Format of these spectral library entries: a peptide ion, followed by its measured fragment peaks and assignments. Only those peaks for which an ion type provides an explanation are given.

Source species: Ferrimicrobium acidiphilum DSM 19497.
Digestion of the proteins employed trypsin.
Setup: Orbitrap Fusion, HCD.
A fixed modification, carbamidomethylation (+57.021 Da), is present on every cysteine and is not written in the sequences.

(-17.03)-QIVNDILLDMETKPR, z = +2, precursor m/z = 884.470
272.170	20	y2
324.189	16	b3
329.145	17	int. VND
553.265	67	b5
666.350	52	b6
761.398	33	y6
779.431	13	b7
876.432	64	y7
989.512	72	y8
1102.597	100	y9
1215.692	15	y10
Reliability: 0.99

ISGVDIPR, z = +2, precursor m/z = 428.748
129.102	4	int. GV-CO
157.097	1	int. GV
173.129	21	a2
175.119	5	y1
183.113	1	b2-H2O
201.123	13	b2
240.134	6	b3-H2O
244.129	2	int. SGV
255.145	12	y2-NH3
258.145	3	b3
272.125	2	int. GVD
272.172	11	y2
329.219	3	a4
357.214	2	b4
359.156	3	int. SGVD
385.256	32	y3
472.242	2	b5
483.261	1	y4-NH3
500.283	24	y4
599.352	7	y5
656.373	60	y6
725.395	6	y7-H2O
743.405	100	y7
Reliability: 0.99